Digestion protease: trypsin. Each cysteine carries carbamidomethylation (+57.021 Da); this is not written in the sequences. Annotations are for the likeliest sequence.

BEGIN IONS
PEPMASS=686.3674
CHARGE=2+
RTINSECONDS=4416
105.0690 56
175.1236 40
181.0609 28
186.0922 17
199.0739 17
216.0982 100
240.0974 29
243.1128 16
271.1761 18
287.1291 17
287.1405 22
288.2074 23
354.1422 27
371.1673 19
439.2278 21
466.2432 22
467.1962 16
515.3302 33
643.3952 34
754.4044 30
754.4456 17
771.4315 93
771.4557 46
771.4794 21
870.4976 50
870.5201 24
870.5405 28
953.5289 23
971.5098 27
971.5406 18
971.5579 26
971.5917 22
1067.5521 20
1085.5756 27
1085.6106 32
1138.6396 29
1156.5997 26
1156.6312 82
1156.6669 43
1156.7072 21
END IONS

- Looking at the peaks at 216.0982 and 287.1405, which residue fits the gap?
  Spacing 71.0423 -> alanine (A), residue mass 71.0371.

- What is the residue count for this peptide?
  It contains 12 residues.

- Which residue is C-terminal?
  Arginine, R.

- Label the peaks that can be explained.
  288.21 y2, 515.33 y4, 643.40 y5, 771.46 y6, 870.52 y7, 971.56 y8, 1085.61 y9, 1156.63 y10, 216.10 b2, 287.14 b3, 271.18 y2-17, 1138.64 y10-18, 199.07 b2-17, 371.17 int(QQN)

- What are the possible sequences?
  SQANTVQQNILR, 99%

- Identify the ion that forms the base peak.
  At m/z 216.0982 the ion is b2, which denotes the first 2 residues (SQ), charge 1+.

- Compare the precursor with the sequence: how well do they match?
  m/z calculated: 686.3706. Resulting error: -4.6 ppm.